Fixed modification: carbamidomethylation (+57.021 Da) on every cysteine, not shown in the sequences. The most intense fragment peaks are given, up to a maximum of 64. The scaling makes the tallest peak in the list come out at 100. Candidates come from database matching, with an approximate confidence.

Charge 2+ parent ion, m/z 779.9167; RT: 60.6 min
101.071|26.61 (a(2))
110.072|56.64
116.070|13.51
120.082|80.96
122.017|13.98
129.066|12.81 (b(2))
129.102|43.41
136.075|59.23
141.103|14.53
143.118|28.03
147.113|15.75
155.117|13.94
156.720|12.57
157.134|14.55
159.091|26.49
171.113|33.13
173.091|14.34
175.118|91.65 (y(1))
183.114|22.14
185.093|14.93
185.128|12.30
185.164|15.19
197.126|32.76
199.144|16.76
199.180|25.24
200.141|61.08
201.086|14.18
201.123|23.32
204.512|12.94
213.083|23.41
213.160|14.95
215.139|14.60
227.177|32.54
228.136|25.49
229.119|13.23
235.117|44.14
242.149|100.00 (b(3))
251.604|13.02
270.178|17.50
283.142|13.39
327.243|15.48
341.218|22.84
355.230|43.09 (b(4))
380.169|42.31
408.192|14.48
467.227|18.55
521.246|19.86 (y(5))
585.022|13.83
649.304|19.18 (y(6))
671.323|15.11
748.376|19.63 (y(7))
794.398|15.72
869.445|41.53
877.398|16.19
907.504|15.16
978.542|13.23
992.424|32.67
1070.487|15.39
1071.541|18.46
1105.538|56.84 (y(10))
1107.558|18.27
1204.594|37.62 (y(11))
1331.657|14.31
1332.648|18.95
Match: GALLVLDEVQTGMGR - 0.99
Modified residues: none
Elemental formula: C66H115N19O22S
Theoretical neutral mass: 1557.8185 Da
Precursor mass error: +0.2 ppm
Share of listed intensity explained: 25%
Backbone bonds with an ion: 8 of 14
Order taken from the database: G1-A2, L6-E8, T11-G14

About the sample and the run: Sample species: Mycobacterium tuberculosis. Sample conditions: material: cells; medium: Middlebrook 7H9 with OADC; extract: whole-cell lysate, in-gel trypsin digest. The proteins were cleaved with trypsin. Acquired on Q Exactive.